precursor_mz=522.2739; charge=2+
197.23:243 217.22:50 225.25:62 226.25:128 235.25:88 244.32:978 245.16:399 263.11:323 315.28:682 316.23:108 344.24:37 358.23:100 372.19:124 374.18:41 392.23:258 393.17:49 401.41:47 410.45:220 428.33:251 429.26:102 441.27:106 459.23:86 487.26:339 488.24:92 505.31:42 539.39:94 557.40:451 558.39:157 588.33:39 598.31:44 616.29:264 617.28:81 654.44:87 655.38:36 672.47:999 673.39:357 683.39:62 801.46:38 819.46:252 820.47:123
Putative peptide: [Gln->pyro-Glu]-QLFDEIAPK [high]
Mods: cyclisation to pyroglutamate on the N-terminus
Formula: C49H74N10O15
Calculated monoisotopic mass: 1042.5335 Da
Mass error: -0.3 ppm
Bonds covered: 6 of 8
Observed mass: 1042.533 Da
Peak assignments: 197.23: a2, 225.25: b2, 226.25: y2-H2O, 244.32: y2, 315.28: y3, 344.24: a3, 372.19: b3, 401.41: y7-H2O^2, 410.45: y7^2, 428.33: y4, 429.26: y4 iso1, 459.23: a4, 487.26: b4, 488.24: b4 iso1, 539.39: y5-H2O, 557.40: y5, 558.39: y5 iso1, 588.33: a5, 598.31: b5-H2O, 616.29: b5, 617.28: b5 iso1, 654.44: y6-H2O, 672.47: y6, 673.39: y6 iso1, 801.46: y7-H2O, 819.46: y7, 820.47: y7 iso1

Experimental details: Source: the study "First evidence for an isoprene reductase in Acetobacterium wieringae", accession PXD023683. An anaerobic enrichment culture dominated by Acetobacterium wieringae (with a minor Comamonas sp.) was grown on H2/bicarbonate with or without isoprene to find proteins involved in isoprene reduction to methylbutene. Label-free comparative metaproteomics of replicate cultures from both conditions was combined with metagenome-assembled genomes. Recorded for this sample: organism: enrichment culture (Acetobacterium wieringae and Comamonas sp.); material: cells; medium: H2/bicarbonate minimal medium; treatment: no isoprene; time: 10 days. Proteins were digested with trypsin. The instrument was Orbitrap Fusion Lumos, and the fragmentation method was HCD. Fragment tolerance: 0.5 m/z.